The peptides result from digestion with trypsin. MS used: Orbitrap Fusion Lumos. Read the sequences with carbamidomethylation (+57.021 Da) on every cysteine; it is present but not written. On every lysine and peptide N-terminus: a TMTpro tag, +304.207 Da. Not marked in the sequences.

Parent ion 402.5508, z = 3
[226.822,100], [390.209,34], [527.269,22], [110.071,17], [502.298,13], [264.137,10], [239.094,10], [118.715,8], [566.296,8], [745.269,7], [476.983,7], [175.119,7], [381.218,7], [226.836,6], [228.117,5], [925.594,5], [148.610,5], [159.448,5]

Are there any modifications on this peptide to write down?
Yes, oxidation on M1.

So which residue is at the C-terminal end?
Residue: arginine (R).

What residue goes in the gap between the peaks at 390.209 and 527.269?
Between the peaks lies a gap of 137.060, matching histidine (H), for which the residue mass is 137.059.

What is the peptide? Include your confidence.
M[+15.9949]NLHGASR
How sure: 98%
Other candidates: none

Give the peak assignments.
- imm H, 110.071
- y1, 175.119
- y5^2, 264.137
- p-64^3, 381.218
- y4, 390.209
- b2-64, 502.298
- y5, 527.269
- b2, 566.296